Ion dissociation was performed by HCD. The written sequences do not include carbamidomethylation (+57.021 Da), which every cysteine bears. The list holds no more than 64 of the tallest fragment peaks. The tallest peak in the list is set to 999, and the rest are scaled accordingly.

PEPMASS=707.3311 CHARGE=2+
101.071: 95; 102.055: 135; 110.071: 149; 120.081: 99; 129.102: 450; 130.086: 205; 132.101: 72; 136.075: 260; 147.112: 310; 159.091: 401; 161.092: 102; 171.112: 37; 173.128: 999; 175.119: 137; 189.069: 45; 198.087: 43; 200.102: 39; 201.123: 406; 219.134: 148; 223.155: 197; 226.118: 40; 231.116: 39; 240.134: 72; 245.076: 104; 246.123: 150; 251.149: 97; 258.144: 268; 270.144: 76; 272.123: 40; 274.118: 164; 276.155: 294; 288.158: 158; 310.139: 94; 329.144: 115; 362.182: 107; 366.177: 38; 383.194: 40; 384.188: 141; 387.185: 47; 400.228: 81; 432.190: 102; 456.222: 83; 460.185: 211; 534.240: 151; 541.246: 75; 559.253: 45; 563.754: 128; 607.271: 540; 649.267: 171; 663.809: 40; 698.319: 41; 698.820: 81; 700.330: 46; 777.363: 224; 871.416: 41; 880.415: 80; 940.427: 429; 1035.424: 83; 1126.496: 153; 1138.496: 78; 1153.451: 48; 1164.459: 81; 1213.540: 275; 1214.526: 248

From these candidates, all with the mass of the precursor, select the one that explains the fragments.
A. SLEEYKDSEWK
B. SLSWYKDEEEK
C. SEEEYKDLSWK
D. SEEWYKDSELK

It's B: SLSWYKDEEEK. Per candidate, the matched b and y ions number 6 for A, 16 for B, 3 for C and 2 for D.

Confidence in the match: almost certain, 99%
Peak assignments:
- 173.128: a2
- 607.271: y9(2+)
- 129.102: y1-H2O
- 940.427: y7
- 201.123: b2
- 159.091: imm W
- 147.112: y1
- 276.155: y2
- 1213.540: y9
- 258.144: y2-H2O
- 136.075: imm Y
- 777.363: y6
- 130.086: y1-NH3
- 649.267: y5
- 274.118: internal SW
- 288.158: b3
- 1126.496: y8
- 534.240: y4
- 246.123: internal SW-CO
- 102.055: imm E
- 563.754: y8(2+)
- 245.076: internal DE
- 456.222: b4-H2O
- 698.820: prec-NH3(2+)
- 880.415: b7
- 1138.496: b9
- 270.144: b3-H2O
- 387.185: y3-H2O
- 698.319: prec-H2O(2+)
- 663.809: y10(2+)
- 383.194: b6(2+)